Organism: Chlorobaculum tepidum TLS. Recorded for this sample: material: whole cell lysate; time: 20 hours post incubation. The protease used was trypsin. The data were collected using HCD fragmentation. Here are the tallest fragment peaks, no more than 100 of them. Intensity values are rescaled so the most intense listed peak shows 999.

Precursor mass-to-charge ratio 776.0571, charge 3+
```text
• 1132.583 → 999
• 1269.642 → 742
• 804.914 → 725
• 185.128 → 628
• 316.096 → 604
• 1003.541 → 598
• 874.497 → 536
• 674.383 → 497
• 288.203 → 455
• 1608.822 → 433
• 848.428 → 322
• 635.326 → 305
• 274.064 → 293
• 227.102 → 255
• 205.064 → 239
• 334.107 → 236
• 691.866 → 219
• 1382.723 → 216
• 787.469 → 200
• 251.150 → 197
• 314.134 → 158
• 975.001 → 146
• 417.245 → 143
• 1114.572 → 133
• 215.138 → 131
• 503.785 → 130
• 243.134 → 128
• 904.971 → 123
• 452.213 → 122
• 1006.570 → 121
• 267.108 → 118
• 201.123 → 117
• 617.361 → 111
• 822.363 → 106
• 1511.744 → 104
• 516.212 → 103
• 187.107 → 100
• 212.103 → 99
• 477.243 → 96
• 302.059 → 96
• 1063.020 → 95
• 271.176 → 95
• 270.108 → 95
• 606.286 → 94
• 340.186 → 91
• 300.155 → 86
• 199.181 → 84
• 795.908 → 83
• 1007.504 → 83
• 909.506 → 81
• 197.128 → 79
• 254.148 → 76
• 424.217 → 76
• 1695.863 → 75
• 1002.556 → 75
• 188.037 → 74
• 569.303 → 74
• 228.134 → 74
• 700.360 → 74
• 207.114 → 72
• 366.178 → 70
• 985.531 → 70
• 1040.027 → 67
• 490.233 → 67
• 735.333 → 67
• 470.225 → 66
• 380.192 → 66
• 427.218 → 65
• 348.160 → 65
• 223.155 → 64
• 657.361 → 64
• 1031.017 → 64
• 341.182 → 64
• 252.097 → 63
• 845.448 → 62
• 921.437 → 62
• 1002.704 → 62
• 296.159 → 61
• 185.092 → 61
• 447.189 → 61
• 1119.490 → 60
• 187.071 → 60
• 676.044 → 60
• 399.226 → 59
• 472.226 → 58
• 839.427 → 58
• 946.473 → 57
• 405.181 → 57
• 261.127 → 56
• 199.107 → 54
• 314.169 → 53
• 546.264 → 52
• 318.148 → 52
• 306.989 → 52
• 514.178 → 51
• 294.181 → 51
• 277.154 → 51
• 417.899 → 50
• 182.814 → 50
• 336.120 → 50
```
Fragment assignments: y2+ at 288.203 | y3+ at 417.245 | y5+ at 617.361 | y6+ at 674.383 | y7+ at 787.469 | y8+ at 874.497 | y9+ at 1003.541 | y10+ at 1132.583 | y11+ at 1269.642 | y11++ at 635.326 | y12+ at 1382.723 | y12++ at 691.866 | y14+ at 1608.822 | y14++ at 804.914 | y15+ at 1695.863 | y15++ at 848.428 | y16++ at 904.971 | b2+ at 185.128 | b3+ at 314.169 | y2-NH3+ at 271.176 | y6-NH3+ at 657.361 | y9-H2O+ at 985.531 | y10-H2O+ at 1114.572 | y14-H2O++ at 795.908 | y15-H2O++ at 839.427 | b3-H2O+ at 296.159 | int SP at 185.092 | int EG at 187.071 | int PE-CO at 199.107 | int LS at 201.123 | int GM(+15.99) at 205.064 | int LE-CO at 215.138 | int LH-CO at 223.155 | int PE at 227.102 | int LE at 243.134 | int LH at 251.150 | int M(+15.99)L at 261.127 | int HE at 267.108 | int LEG at 300.155 | int SPE at 314.134 | int EGM(+15.99)-H2O at 316.096 | int GM(+15.99)L at 318.148 | int EGM(+15.99) at 334.107 | int PEL at 340.186 | int M(+15.99)LS at 348.160 | int ELH at 380.192 | int GM(+15.99)LS at 405.181 | int LSPE at 427.218 | int LEGM(+15.99) at 447.189 | int PELH at 477.243 | int PELHE at 606.286 | int PELHEE at 735.333
Best match: ALEGM(+15.99)LSPELHEESLGSLEIR
Assignment confidence: 0.99
PTMs: oxidation on M5
Molecular formula: C99H164N26O36S
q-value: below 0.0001
From protein: Translation initiation factor IF-2 (infB, Q8KFT1)
Species: Chlorobaculum tepidum
Observed mass: 2325.149 Da
Order not fixed by the main ion series: A1-L2, G4-M5, P8-E9, S17-L18, I20-R21